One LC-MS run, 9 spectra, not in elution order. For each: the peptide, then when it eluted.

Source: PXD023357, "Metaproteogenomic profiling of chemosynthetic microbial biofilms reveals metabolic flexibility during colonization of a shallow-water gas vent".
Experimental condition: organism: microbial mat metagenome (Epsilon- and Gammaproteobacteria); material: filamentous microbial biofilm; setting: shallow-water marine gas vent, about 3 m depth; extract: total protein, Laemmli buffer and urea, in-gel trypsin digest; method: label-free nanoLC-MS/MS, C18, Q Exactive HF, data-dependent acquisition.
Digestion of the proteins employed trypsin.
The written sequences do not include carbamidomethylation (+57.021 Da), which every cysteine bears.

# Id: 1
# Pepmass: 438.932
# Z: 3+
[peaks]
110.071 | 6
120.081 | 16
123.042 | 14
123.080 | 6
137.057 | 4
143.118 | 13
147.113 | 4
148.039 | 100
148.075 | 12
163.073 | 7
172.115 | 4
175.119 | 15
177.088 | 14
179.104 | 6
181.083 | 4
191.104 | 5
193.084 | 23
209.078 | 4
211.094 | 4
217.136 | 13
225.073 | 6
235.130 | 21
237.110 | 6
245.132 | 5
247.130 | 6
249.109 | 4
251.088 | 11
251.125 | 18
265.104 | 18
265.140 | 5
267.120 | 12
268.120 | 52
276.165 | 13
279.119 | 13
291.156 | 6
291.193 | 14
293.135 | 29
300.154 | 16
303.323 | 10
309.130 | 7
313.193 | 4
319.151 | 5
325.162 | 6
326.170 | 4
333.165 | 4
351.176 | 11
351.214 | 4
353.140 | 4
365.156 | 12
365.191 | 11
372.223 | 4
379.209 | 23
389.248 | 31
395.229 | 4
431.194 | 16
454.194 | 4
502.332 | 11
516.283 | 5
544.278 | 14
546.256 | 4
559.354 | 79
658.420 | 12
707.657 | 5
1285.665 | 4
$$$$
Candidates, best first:
* MIEGLLVGLLTR, 99%
Explained peaks: 559.354 = y_5, 389.248 = y_3, 300.154 = internal IEG, 431.194 = b_4, 175.119 = y_1, 544.278 = b_5, 217.136 = a_2, 276.165 = y_2, 658.420 = y_6, 502.332 = y_4, 516.283 = a_5, 245.132 = b_2, 372.223 = y_3-NH3
RT: 157.2 min

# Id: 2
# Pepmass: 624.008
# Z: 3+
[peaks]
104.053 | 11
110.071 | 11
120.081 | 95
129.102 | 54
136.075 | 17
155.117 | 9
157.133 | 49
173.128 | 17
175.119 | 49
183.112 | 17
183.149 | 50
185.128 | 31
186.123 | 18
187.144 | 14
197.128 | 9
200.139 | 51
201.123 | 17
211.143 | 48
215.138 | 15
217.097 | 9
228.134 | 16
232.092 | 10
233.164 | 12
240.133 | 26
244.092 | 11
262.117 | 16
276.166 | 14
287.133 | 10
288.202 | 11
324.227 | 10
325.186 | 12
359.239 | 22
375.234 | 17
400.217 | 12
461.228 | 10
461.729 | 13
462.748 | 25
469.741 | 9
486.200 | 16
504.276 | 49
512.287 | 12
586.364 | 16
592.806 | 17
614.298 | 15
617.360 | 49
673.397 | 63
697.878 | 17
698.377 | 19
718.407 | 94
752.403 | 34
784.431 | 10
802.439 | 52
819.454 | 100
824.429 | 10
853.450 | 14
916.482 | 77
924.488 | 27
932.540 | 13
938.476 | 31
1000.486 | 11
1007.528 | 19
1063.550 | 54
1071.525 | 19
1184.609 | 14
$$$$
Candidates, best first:
* [-17.0265]-QKMDKPLNITTIETVR, 99%
Explained peaks: 819.454 = y_7, 718.407 = y_6, 504.276 = y_4, 175.119 = y_1, 617.360 = y_5, 938.476 = b_8, 240.133 = b_2, 375.234 = y_3, 486.200 = b_4, 614.298 = b_5, 932.540 = y_8, 325.186 = internal PLN, 104.053 = immonium M, 461.228 = b_8-NH3^2, 824.429 = b_7, 469.741 = b_8^2
RT: 113.2 min

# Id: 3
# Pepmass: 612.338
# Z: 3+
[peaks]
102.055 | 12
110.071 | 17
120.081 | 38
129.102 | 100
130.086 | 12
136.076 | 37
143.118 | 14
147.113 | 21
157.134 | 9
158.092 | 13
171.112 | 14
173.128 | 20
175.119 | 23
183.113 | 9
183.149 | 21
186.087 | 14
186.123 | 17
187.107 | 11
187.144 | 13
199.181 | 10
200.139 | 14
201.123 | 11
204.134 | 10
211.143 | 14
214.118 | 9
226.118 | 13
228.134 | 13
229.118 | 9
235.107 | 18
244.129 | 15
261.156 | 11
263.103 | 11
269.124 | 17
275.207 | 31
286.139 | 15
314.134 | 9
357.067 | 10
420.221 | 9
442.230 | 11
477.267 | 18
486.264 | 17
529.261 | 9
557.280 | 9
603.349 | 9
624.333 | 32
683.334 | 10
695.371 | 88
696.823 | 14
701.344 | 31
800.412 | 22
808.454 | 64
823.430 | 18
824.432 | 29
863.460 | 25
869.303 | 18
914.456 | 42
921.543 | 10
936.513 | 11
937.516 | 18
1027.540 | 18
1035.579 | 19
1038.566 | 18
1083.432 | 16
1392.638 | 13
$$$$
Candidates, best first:
* GKDVETAVNILAFSDKK, 99%
Explained peaks: 129.102 = y_1-H2O, 695.371 = y_6, 808.454 = y_7, 914.456 = b_9, 120.081 = immonium F, 624.333 = y_5, 701.344 = b_7, 275.207 = y_2, 800.412 = b_8, 147.113 = y_1, 1035.579 = y_9, 1027.540 = b_10, 235.107 = internal FS, 477.267 = y_4, 186.123 = b_2, 244.129 = internal KD, 200.139 = internal NI-CO, 143.118 = internal AV-CO, 171.112 = internal AV, 228.134 = internal NI, 102.055 = immonium E, 130.086 = y_1-NH3, 187.107 = y_3-NH3^2, 201.123 = internal VE-CO, 683.334 = b_7-H2O, 921.543 = y_8, 603.349 = y_11^2, 529.261 = b_5, 229.118 = internal VE, 214.118 = internal VN
RT: 112.2 min

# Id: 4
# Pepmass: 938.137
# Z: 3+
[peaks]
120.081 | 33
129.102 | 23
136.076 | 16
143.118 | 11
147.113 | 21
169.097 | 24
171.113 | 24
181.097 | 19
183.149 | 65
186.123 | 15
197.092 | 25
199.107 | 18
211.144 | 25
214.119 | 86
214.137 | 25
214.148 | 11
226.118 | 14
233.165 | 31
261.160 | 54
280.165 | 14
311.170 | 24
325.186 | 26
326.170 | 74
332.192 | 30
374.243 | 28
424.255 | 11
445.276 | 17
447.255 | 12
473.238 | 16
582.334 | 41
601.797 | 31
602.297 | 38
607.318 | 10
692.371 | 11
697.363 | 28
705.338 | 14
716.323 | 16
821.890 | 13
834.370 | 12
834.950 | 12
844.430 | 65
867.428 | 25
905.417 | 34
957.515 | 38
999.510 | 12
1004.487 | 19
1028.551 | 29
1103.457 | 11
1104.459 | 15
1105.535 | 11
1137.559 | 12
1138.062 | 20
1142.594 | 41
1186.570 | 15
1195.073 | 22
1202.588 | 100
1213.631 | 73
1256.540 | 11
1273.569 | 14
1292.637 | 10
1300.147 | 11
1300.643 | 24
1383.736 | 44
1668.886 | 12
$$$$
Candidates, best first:
* VNPIDFENSEGNLGIANAIFDHLGQK, 99%
Explained peaks: 214.119 = b_2, 326.170 = internal PID, 1213.631 = y_11, 183.149 = internal PI-CO, 844.430 = y_7, 261.160 = internal IF, 1383.736 = y_13, 1142.594 = y_10, 582.334 = y_5, 957.515 = y_8, 120.081 = immonium F, 233.165 = internal IF-CO, 332.192 = y_3, 1028.551 = y_9, 697.363 = y_6, 325.186 = internal NPI, 211.144 = internal PI, 197.092 = b_2-NH3, 311.170 = b_3, 1300.643 = y_24^2 isotope, 171.113 = internal LG, 129.102 = y_1-H2O, 1195.073 = y_22^2, 147.113 = y_1, 1138.062 = y_21^2 isotope, 445.276 = y_4, 716.323 = internal PIDFEN, 473.238 = internal PIDF, 1186.570 = y_22-NH3^2, 186.123 = a_2, 999.510 = y_19^2, 1137.559 = y_21^2, 1300.147 = y_24^2, 692.371 = y_13^2, 424.255 = b_4, 143.118 = internal LG-CO, 607.318 = y_11^2
RT: 150.8 min

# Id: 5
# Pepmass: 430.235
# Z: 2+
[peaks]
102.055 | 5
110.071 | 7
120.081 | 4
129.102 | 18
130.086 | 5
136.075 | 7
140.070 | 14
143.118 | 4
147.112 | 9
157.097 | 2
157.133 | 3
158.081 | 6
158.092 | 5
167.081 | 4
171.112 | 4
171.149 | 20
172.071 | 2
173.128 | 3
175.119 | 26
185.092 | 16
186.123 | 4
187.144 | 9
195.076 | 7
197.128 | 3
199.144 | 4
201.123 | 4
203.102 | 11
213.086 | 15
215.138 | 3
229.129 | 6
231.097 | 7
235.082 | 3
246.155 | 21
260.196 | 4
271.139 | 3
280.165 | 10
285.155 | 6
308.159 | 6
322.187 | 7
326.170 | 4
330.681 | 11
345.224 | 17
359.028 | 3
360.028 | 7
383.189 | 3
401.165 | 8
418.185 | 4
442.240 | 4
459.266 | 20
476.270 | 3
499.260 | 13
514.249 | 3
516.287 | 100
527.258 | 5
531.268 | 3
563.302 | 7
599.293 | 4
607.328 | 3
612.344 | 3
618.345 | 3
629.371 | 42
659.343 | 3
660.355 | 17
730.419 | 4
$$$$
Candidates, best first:
* ETLGNVAR, 99%
Explained peaks: 516.287 = y_5, 629.371 = y_6, 175.119 = y_1, 246.155 = y_2, 459.266 = y_4, 345.224 = y_3, 213.086 = b_2-H2O, 499.260 = y_5-NH3, 203.102 = a_2, 187.144 = internal TL-CO, 231.097 = b_2, 229.129 = y_2-NH3, 285.155 = internal LGN, 158.092 = y_1-NH3, 102.055 = a_1, 143.118 = internal LG-CO, 171.112 = internal LG, 326.170 = b_3-H2O, 730.419 = y_7, 442.240 = y_4-NH3, 612.344 = y_6-NH3, 215.138 = internal TL, 197.128 = internal TL-H2O, 271.139 = internal GNV, 383.189 = b_4-H2O, 172.071 = internal GN
RT: 43.3 min

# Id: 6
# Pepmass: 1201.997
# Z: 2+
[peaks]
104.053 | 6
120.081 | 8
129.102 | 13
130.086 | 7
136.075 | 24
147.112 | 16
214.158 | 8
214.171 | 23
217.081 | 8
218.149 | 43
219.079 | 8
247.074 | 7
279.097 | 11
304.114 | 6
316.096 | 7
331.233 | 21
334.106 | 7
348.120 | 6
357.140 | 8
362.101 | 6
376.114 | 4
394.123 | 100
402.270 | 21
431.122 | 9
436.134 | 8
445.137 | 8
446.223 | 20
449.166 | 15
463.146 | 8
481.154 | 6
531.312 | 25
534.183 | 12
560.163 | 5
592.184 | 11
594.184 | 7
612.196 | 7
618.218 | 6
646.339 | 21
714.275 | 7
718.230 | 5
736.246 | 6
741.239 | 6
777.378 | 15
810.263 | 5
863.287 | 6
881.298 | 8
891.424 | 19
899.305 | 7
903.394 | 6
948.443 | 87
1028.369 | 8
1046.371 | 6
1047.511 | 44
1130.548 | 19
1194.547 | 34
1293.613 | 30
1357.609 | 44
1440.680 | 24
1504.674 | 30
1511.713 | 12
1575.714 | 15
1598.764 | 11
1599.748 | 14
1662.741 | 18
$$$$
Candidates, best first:
* YDDM[+15.9949]SEAAFYM[+15.9949]VGNMDEAIAK, 98%
Explained peaks: 394.123 = b_3, 948.443 = y_9, 1357.609 = y_12, 1047.511 = y_10, 218.149 = y_2, 1194.547 = y_11, 1504.674 = y_13, 1293.613 = y_12-CH4SO, 531.312 = y_5, 136.075 = immonium Y, 1440.680 = y_13-CH4SO, 331.233 = y_3, 646.339 = y_6, 402.270 = y_4, 1130.548 = y_11-CH4SO, 891.424 = y_8, 147.112 = y_1, 1575.714 = y_14, 777.378 = y_7, 129.102 = y_1-H2O, 1511.713 = y_14-CH4SO, 279.097 = b_2, 1028.369 = b_9-H2O, 219.079 = internal MD-CO, 217.081 = internal SE, 881.298 = b_8-H2O, 120.081 = immonium F, 899.305 = b_8, 247.074 = internal MD, 130.086 = y_1-NH3, 104.053 = immonium M, 1046.371 = b_9, 810.263 = b_7-H2O, 376.114 = b_3-H2O
RT: 132.3 min

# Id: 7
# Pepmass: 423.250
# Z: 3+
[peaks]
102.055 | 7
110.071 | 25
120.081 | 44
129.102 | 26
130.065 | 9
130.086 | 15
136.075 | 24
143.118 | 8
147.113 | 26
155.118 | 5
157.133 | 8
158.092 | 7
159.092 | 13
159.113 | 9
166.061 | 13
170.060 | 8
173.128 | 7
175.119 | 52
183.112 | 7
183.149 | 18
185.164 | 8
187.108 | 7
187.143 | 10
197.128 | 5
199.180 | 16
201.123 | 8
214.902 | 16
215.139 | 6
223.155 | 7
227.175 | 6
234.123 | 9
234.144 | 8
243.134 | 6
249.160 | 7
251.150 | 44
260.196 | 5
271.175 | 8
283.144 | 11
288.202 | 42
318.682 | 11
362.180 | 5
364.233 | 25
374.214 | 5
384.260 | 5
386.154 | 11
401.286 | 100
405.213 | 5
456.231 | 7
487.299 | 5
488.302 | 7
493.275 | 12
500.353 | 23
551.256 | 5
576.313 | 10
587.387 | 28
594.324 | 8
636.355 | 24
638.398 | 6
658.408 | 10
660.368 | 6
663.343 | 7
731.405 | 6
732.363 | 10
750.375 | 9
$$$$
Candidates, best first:
* IHLETSSVLIR, 99%
Explained peaks: 401.286 = y_3, 175.119 = y_1, 251.150 = b_2, 288.202 = y_2, 587.387 = y_5, 110.071 = immonium H, 364.233 = b_3, 500.353 = y_4, 199.180 = internal LI-CO, 493.275 = b_4, 576.313 = b_5-H2O, 750.375 = b_7-H2O, 159.113 = internal SV-CO, 271.175 = y_2-NH3, 594.324 = b_5, 223.155 = a_2, 102.055 = immonium E, 663.343 = b_6-H2O, 187.108 = internal SV, 158.092 = y_1-NH3, 215.139 = internal LE-CO, 227.175 = internal LI, 243.134 = internal LE, 384.260 = y_3-NH3
RT: 93.7 min

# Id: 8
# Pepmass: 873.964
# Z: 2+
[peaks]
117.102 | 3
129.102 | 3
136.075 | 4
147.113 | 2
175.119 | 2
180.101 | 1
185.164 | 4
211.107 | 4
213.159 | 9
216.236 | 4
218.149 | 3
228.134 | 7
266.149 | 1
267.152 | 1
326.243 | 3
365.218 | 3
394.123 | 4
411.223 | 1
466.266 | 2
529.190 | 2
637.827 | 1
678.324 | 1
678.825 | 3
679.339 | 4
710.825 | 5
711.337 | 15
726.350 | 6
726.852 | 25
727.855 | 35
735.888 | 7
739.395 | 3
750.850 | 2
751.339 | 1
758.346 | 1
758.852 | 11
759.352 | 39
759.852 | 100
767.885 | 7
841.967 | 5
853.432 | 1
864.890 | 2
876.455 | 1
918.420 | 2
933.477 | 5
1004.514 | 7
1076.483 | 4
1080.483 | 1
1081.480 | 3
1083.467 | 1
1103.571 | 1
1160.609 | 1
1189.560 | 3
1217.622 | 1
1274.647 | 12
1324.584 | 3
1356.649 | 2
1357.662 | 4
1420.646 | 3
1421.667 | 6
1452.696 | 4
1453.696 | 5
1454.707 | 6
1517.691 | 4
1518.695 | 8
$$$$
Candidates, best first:
* LVIM[+15.9949]GGGVAGHTTATFAK, 99%
Explained peaks: 711.337 = y_15^2, 1274.647 = y_14, 213.159 = b_2, 228.134 = internal GVA, 1004.514 = y_10, 767.885 = y_16^2, 735.888 = y_16-CH4SO^2, 933.477 = y_9, 841.967 = precursor-CH4SO^2, 185.164 = a_2, 326.243 = b_3, 218.149 = y_2, 739.395 = y_7, 129.102 = y_1-H2O, 365.218 = y_3, 147.113 = y_1, 466.266 = y_4, 637.827 = y_14^2, 1160.609 = y_12, 1217.622 = y_13, 876.455 = y_8
RT: 81.5 min

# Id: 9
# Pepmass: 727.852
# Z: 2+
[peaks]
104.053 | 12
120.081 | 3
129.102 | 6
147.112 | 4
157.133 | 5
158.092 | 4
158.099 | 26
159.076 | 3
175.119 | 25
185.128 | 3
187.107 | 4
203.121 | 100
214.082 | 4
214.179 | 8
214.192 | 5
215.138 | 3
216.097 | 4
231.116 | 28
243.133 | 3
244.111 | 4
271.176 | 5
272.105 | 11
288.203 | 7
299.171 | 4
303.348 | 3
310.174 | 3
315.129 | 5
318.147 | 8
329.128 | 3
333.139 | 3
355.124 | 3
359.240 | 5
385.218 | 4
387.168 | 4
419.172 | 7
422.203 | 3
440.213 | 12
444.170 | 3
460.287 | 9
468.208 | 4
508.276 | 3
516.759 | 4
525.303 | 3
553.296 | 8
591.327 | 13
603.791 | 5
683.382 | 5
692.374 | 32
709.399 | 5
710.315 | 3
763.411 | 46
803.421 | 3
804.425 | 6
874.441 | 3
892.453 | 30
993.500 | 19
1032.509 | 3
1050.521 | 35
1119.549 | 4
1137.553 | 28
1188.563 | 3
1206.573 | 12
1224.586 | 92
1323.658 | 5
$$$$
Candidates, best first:
* MVSSGTEATMTAIR, 99%
Explained peaks: 203.121 = a_2, 1224.586 = y_12, 763.411 = y_7, 1050.521 = y_10, 692.374 = y_6, 892.453 = y_8, 1137.553 = y_11, 231.116 = b_2, 175.119 = y_1, 993.500 = y_9, 591.327 = y_5, 104.053 = immonium M, 1206.573 = y_12-H2O, 460.287 = y_4, 318.147 = b_3, 288.203 = y_2, 603.791 = y_12-H2O^2, 271.176 = y_2-NH3, 359.240 = y_3, 157.133 = internal AI-CO, 1323.658 = y_13, 158.092 = y_1-NH3, 516.759 = y_10-H2O^2, 187.107 = internal VS, 1119.549 = y_11-H2O, 387.168 = b_4-H2O, 1032.509 = y_10-H2O, 874.441 = y_8-H2O, 185.128 = internal AI, 159.076 = internal GT, 333.139 = internal SSGT
RT: 71.9 min